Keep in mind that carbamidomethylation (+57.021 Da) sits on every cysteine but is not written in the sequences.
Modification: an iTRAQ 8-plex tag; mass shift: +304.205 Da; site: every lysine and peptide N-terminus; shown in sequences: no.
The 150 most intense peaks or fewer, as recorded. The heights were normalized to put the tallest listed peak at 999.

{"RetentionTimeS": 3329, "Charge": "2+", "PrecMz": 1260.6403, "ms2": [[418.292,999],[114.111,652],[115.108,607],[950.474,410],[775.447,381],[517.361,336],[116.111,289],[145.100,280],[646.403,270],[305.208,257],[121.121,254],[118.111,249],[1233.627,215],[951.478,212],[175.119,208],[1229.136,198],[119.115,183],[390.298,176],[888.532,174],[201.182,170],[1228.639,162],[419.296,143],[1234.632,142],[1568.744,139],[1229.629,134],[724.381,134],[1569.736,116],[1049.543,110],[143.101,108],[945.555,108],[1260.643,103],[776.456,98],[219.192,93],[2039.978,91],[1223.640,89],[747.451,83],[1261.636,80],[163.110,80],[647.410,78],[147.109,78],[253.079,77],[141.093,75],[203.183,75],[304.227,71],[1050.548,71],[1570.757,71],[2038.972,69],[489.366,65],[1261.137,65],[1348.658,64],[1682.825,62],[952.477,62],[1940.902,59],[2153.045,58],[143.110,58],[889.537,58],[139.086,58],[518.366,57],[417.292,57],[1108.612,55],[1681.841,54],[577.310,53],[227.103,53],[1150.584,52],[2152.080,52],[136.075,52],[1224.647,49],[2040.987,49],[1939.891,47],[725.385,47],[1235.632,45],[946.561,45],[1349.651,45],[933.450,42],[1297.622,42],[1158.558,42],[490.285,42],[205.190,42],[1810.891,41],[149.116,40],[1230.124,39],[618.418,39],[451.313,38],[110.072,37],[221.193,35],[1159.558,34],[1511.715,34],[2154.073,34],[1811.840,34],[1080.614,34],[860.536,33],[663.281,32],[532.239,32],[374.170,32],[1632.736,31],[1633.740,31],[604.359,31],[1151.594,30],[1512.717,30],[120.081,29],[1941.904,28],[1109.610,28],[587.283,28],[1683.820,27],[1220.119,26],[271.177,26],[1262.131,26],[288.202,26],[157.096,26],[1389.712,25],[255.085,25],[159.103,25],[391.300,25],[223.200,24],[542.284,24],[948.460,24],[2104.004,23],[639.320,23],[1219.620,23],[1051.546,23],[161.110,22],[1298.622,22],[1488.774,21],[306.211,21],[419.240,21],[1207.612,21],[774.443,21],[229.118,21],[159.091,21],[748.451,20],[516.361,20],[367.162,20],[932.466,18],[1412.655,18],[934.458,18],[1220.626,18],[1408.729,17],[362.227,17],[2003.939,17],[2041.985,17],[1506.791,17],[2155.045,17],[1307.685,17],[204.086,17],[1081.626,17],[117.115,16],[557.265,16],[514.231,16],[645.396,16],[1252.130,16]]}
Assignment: IVEELGYDM[+15.9949]TVPEFSAMIR
How sure: 0.99
PTMs: oxidation on M9
Formula: C105[13C]7H178N25[15N]O35S2
Calculated mass: 2519.2595 Da
Share of listed intensity explained: 73%
Bonds covered: 17 of 18
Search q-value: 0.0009
Protein match: DUF885 domain-containing protein (C7M84_006195, A0A423TFI1)
Location: 346-364
Precursor neutral mass: 2519.266 Da
Order taken from the database: P12-E13
Ions assigned: 175.12 y1; 288.20 y2; 419.24 y3; 490.29 y4; 577.31 y5; 724.38 y6; 950.47 y8; 1049.54 y9; 1150.58 y10; 1297.62 y11; 1412.66 y12; 1632.74 y14; 418.29 b1; 517.36 b2; 646.40 b3; 775.45 b4; 888.53 b5; 945.56 b6; 1108.61 b7; 1223.64 b8; 271.18 y2-17; 932.47 y8-18; 933.45 y8-17; 1233.63 y11-64; 1348.66 y12-64; 1511.72 y13-64; 1568.74 y14-64; 2038.97 y18-64; 1506.79 b11-64; 390.30 a1; 489.37 a2; 618.42 a3; 747.45 a4; 860.54 a5; 1080.61 a7; 1228.64 parent-64^2; 227.10 int PE; 229.12 int VE; 374.17 int PEF; 532.24 int PEFSA; 663.28 int PEFSAM; 136.08 Imm-Y; 114.11 reporter ion; 115.11 reporter ion; 116.11 reporter ion; 117.12 reporter ion; 118.11 reporter ion; 119.12 reporter ion; 121.12 reporter ion; 391.30 a1 iso1; 419.30 b1 iso1; 518.37 b2 iso1; 647.41 b3 iso1; 725.39 y6 iso1; 748.45 a4 iso1; 776.46 b4 iso1; 889.54 b5 iso1; 934.46 y8-17 iso1; 946.56 b6 iso1; 951.48 y8 iso1; 952.48 y8 iso2; 1050.55 y9 iso1; 1051.55 y9 iso2; 1081.63 a7 iso1; 1109.61 b7 iso1; 1151.59 y10 iso1; 1224.65 b8 iso1; 1229.14 parent-64^2 iso1; 1229.63 parent-64^2 iso2; 1230.12 parent-64^2 iso3; 1234.63 y11-64 iso1; 1235.63 y11-64 iso2; 1298.62 y11 iso1; 1349.65 y12-64 iso1; 1512.72 y13-64 iso1; 1569.74 y14-64 iso1; 1633.74 y14 iso1; 2039.98 y18-64 iso1; 2040.99 y18-64 iso2; 2041.99 y18-64 iso3

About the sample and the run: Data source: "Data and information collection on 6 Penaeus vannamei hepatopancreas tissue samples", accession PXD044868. Organism: Penaeus vannamei. Conditions of this sample: material: hepatopancreas; treatment: white spot syndrome virus infection; time: 12 h post infection. The proteins had been digested by trypsin. Data were collected on Q Exactive HF.